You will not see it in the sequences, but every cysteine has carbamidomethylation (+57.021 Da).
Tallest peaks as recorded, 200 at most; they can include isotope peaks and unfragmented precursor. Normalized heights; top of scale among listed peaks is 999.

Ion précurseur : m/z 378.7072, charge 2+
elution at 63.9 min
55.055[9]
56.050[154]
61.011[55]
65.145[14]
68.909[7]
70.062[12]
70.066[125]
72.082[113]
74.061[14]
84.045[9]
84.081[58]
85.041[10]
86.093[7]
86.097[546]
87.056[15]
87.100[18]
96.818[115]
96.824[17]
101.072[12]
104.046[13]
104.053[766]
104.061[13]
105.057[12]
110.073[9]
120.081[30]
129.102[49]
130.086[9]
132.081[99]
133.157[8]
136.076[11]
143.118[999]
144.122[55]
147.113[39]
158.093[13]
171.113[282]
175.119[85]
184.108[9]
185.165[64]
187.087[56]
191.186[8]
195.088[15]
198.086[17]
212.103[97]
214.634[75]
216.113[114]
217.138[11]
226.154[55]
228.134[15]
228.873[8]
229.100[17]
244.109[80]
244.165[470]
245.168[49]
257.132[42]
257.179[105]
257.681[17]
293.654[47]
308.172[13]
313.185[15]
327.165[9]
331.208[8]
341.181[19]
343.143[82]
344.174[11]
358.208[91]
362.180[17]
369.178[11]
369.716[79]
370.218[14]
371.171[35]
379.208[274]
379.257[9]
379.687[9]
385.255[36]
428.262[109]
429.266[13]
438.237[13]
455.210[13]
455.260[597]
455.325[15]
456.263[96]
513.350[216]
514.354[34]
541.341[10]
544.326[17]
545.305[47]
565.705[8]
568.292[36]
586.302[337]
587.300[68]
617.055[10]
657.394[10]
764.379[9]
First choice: GLMPNPK - 98%
Backbone bonds with an ion: 5 of 6 | Neutral mass: 755.400 Da
Matched peaks: imm. P at 70.066, imm. K-NH3 at 84.081, imm. L/I at 86.097, imm. N at 87.056, imm. L/I iso1 at 87.100, imm. M at 104.053, imm. M iso1 at 105.057, y1-H2O+ at 129.102, y1-NH3+ at 130.086, a2+ at 143.118, a2+ iso1 at 144.122, y1+ at 147.113, b2+ at 171.113, PN-CO internal at 184.108, PN internal at 212.103, y2-H2O+ at 226.154, y4++ at 228.134, MP internal at 229.100, y2+ at 244.165, y2+ iso1 at 245.168, y5++ at 293.654, y3-NH3+ at 341.181, MPN internal at 343.143, y3+ at 358.208, y4-NH3+ at 438.237, y4+ at 455.260, y4+ iso1 at 456.263, y5+ at 586.302, y5+ iso1 at 587.300

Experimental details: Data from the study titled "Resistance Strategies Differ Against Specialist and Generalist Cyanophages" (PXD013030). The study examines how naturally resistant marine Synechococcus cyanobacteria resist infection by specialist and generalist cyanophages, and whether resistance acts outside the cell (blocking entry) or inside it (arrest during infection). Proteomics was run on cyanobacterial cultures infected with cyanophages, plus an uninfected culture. The sample: organism: Synechococcus; treatment: uninfected. Protease used: trypsin. Spectra were acquired by HCD fragmentation; the instrument was Q Exactive.